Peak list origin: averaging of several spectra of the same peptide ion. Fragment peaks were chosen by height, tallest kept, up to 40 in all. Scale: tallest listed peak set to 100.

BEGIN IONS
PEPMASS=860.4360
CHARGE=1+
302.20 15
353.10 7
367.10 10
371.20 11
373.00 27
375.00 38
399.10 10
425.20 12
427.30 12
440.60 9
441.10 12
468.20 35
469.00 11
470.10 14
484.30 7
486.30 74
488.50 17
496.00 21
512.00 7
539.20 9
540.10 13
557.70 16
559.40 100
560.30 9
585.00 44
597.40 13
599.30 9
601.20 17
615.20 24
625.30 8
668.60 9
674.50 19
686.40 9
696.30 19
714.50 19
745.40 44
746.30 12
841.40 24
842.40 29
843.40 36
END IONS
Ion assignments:
302.20,b3+
373.00,b4+
468.20,b5-H2O+
486.30,b5+
488.50,y4+
559.40,y5+
560.30,y5+ 13C
674.50,y6+
686.40,a7+
696.30,b7-H2O+
714.50,b7+
745.40,y7+
746.30,y7+ 13C
842.40,parent-H2O+
843.40,parent-NH3+
Possible peptides: {"DADALVEK": 0.99}
PTMs: none | Elemental formula: C36H61N9O15 | Explained intensity: 56% | Bond coverage: 6 of 7 | Taxon: Escherichia coli | Residues the ladder does not order: V6-E7

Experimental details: Sample organism: Escherichia coli. MS/MS fragmentation: CID. Expect fragment mass errors of up to 0.5 m/z.